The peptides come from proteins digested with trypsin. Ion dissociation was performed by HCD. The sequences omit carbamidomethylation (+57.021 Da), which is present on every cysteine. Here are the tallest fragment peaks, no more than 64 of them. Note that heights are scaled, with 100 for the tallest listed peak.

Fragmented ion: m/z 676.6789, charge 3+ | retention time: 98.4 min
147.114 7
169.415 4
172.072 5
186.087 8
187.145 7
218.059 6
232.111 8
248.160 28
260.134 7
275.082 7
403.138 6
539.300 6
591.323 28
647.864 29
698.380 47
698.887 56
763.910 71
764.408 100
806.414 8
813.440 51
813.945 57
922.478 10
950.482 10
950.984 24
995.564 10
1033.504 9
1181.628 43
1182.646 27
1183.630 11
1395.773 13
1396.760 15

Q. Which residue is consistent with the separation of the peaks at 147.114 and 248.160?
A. The two peaks differ by 101.046; this matches threonine (T), residue mass 101.048.

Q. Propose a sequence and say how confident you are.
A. AGGGCVMTIGEMLRSFLTK
Estimated confidence: high, 90%

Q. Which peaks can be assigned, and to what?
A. y(13)++ isotope = 764.408, y(13)++ = 763.910, y(14)++ isotope = 813.945, y(12)++ isotope = 698.887, y(14)++ = 813.440, y(12)++ = 698.380, y(10) = 1181.628, y(11)++ = 647.864, y(10)++ = 591.323, y(2) = 248.160, y(12) = 1395.773, y(8) = 995.564, y(17)++ = 950.482, b(3) = 186.087, y(1) = 147.114, internal GGC = 275.082, b(5) = 403.138, internal GC = 218.059, internal GGG = 172.072

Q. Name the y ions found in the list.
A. y1, y2, y8, y10, y11, y12, y13, y14 and y17.